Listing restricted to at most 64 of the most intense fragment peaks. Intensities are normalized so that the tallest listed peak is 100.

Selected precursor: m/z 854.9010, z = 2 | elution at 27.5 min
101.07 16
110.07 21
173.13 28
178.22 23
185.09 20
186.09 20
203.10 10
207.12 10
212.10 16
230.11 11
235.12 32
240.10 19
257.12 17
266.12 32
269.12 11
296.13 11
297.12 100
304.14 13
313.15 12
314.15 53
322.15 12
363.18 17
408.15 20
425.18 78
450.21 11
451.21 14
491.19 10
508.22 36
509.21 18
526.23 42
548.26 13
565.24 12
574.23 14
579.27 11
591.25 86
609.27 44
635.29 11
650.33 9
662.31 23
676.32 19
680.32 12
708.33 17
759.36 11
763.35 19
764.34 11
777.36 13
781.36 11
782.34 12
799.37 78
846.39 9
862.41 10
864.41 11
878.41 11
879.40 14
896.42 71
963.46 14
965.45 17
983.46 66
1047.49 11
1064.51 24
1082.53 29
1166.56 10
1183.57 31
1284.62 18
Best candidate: (pyro)-QGQQTTVSPHQGQQTT
P(correct): 99%
Modifications: cyclisation to pyroglutamate on the N-terminus | Error: +3.6 ppm | Matched intensity: 77% | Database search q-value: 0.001 | Measured neutral mass: 1707.787 Da | Residues the ladder does not order: Q1-Q3, Q11-T16
Peak labels: 101.07 immonium Q | 110.07 immonium H | 185.09 int(SP) | 186.09 int(GQ) | 203.10 y(2)-H2O | 207.12 int(PH-CO) | 212.10 int(QT-H2O) | 230.11 int(QT) | 235.12 int(PH) | 257.12 int(QQ) | 266.12 int(HQ) | 269.12 a(3) | 297.12 b(3) | 304.14 int(SPH-H2O) | 314.15 int(GQQ) | 322.15 int(SPH) | 363.18 int(PHQ) | 408.15 b(4)-NH3 | 425.18 b(4) | 450.21 int(SPHQ) | 451.21 int(HQGQ) | 508.22 b(5)-H2O | 526.23 b(5) | 548.26 int(PHQGQ) | 579.27 b(11)-H2O^2 | 609.27 b(6)-H2O | 662.31 y(6) | 676.32 int(PHQGQQ) | 708.33 b(7)-H2O | 781.36 y(7)-H2O | 782.34 y(7)-NH3 | 799.37 y(7) | 846.39 precursor-NH3^2 | 878.41 y(8)-H2O | 879.40 y(8)-NH3 | 896.42 y(8) | 965.45 y(9)-H2O | 983.46 y(9) | 1047.49 b(10) | 1064.51 y(10)-H2O | 1082.53 y(10) | 1166.56 y(11)-NH3 | 1183.57 y(11) | 1284.62 y(12)

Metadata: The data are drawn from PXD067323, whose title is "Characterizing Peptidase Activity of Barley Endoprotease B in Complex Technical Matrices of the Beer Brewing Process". Species in the dataset: Hordeum vulgare subsp. vulgare and Komagataella phaffii. Keep in mind that nobody digested this sample with a protease before measuring it. Instrument: Orbitrap Fusion Lumos (fragmentation by HCD).